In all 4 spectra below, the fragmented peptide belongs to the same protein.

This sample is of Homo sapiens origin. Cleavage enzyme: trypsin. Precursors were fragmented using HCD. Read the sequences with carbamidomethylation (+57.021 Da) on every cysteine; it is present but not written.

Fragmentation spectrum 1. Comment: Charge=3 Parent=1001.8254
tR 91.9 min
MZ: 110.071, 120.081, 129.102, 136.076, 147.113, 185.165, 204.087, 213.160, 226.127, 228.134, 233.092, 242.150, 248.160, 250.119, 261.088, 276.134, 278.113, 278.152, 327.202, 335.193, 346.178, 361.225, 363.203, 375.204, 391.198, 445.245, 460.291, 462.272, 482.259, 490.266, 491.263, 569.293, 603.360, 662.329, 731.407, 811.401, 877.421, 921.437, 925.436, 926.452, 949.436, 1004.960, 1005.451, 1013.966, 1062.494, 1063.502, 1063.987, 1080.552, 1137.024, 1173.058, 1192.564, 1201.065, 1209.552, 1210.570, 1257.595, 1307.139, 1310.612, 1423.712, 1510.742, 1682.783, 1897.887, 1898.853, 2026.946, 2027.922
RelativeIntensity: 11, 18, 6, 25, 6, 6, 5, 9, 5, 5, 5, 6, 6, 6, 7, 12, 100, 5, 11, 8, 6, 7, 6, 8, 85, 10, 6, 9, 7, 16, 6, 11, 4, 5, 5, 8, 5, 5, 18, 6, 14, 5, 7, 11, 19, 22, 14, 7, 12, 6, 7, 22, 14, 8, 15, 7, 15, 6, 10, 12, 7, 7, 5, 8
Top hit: YNLVLGAFVEGSAGDSLTFHNNQSFSTK
Match confidence: 99%
Other possibilities: nothing close
Peak labels: y1 (147.113) | y2 (248.160) | y3 (335.193) | y4 (482.259) | y5 (569.293) | y7 (811.401) | y8 (925.436) | y9 (1062.494) | y10 (1209.552) | y11 (1310.612) | y12 (1423.712) | y13 (1510.742) | y15 (1682.783) | y16²⁺ (877.421) | y18 (1897.887) | y18²⁺ (949.436) | y19 (2026.946) | y19²⁺ (1013.966) | y20²⁺ (1063.502) | y21²⁺ (1137.024) | y23²⁺ (1201.065) | y24²⁺ (1257.595) | y25²⁺ (1307.139) | b2 (278.113) | b3 (391.198) | b4 (490.266) | b5 (603.360) | b7 (731.407) | y1-H2O (129.102) | y19-H2O²⁺ (1004.960) | y19-NH3²⁺ (1005.451) | y23-NH3²⁺ (1192.564) | b2-NH3 (261.088) | a2 (250.119) | a3 (363.203) | a4 (462.272) | LV-CO internal (185.165) | LV internal (213.160) | NL internal (228.134) | LGA internal (242.150) | GAF internal (276.134) | NLV internal (327.202) | GAFV internal (375.204) | Imm-H (110.071) | Imm-F (120.081) | Imm-Y (136.076)

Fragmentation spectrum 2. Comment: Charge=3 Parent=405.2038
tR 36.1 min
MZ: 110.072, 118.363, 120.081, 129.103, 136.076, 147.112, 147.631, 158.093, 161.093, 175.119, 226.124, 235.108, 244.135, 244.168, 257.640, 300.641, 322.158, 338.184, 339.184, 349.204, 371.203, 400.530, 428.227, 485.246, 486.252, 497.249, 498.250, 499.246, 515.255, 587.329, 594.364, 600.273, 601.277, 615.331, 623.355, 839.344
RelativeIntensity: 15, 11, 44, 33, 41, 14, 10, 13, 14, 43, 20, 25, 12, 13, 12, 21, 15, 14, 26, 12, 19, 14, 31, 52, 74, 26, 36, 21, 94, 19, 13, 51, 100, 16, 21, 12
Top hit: RVDGSVDFYR
Match confidence: 99%
Other possibilities: nothing close
Peak labels: y1 (175.119) | y2 (338.184) | y3 (485.246) | y4 (600.273) | y4²⁺ (300.641) | b3 (371.203) | b4 (428.227) | b5 (515.255) | y1-NH3 (158.093) | b2-NH3²⁺ (120.081) | b5-H2O (497.249) | Imm-Y (136.076)

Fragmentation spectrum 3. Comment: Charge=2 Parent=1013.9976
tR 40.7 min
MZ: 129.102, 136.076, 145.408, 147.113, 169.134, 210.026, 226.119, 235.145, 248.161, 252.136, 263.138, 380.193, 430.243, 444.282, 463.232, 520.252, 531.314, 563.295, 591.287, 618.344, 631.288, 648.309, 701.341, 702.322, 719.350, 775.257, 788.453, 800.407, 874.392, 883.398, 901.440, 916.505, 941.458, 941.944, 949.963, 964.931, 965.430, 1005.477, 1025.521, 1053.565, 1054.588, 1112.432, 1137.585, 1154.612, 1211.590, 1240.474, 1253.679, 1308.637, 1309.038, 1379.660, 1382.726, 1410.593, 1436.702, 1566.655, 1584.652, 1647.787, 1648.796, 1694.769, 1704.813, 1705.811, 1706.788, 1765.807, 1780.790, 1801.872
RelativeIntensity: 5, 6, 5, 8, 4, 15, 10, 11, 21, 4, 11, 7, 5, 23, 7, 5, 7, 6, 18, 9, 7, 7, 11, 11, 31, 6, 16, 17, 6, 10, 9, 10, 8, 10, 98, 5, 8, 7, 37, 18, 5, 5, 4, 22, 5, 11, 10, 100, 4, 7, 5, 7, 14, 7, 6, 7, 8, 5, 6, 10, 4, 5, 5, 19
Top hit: AGPPGPNGAPGEPQPCLTGPR
Match confidence: 99%
Other possibilities: nothing close
Peak labels: y4 (430.243) | y7 (800.407) | y9 (1025.521) | y11 (1211.590) | y12 (1308.637) | y13 (1379.660) | y14 (1436.702) | y16 (1647.787) | y17 (1704.813) | y18 (1801.872) | y18²⁺ (901.440) | y19²⁺ (949.963) | b3 (226.119) | b5 (380.193) | b7 (591.287) | b8 (648.309) | b9 (719.350) | y19-NH3²⁺ (941.458) | b8-NH3 (631.288) | b9-H2O (701.341) | b9-NH3 (702.322) | a7 (563.295) | parent-NH3²⁺ (1005.477) | GPP internal (252.136) | PPGPN internal (463.232) | PPGPNG internal (520.252) | y16 iso1 (1648.796) | y17 iso1 (1705.811)

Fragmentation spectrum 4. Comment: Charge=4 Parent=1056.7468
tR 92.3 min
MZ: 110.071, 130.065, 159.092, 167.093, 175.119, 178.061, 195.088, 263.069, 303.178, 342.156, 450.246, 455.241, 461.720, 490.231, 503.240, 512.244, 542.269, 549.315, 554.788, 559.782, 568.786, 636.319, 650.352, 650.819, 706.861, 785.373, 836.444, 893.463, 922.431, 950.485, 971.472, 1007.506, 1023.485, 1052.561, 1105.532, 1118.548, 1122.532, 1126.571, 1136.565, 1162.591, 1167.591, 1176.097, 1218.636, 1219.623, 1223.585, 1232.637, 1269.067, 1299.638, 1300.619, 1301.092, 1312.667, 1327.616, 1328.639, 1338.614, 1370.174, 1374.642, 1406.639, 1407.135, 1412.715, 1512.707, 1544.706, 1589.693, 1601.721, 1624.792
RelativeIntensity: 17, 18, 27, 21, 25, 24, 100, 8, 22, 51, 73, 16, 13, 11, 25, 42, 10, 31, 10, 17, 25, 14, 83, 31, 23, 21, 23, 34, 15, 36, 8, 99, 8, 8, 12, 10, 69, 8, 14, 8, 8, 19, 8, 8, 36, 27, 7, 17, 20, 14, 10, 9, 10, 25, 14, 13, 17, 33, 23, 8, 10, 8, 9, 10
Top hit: GHFLSGWHTIYLPDCRPLTVLCDM[Oxidation]DTDGGGWTVFQR
Match confidence: 99%
Other possibilities: nothing close
Peak labels: y1 (175.119) | y2 (303.178) | y3 (450.246) | y4 (549.315) | y6 (836.444) | y7 (893.463) | y8 (950.485) | y9 (1007.506) | y10 (1122.532) | y11 (1223.585) | y12 (1338.614) | y24²⁺ (1406.639) | y26²⁺ (1544.706) | b2 (195.088) | b3 (342.156) | b4 (455.241) | b5 (542.269) | b7 (785.373) | b8 (922.431) | b8²⁺ (461.720) | b9 (1023.485) | b9²⁺ (512.244) | b10 (1136.565) | b10²⁺ (568.786) | b11 (1299.638) | b12 (1412.715) | b12²⁺ (706.861) | b14 (1624.792) | b20²⁺ (1176.097) | b21²⁺ (1232.637) | b23²⁺ (1370.174) | y26-CH4SO²⁺ (1512.707) | b9-H2O²⁺ (503.240) | b10-H2O (1118.548) | b10-H2O²⁺ (559.782) | a2 (167.093) | DM[Oxidation] internal (263.069) | Imm-H (110.071) | Imm-W (159.092) | y24²⁺ iso1 (1407.135)

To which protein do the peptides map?
Ficolin-2 (FCN2, Q15485).

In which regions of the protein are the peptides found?
AGPPGPNGAPGEPQPCLTGPR (83-103), GHFLSGWHTIYLPDCRPLTVLCDMDTDGGGWTVFQR (112-147), RVDGSVDFYR (148-157), YNLVLGAFVEGSAGDSLTFHNNQSFSTK (219-246).

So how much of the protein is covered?
The peptides cover 95 of the 313 residues, i.e. 30%.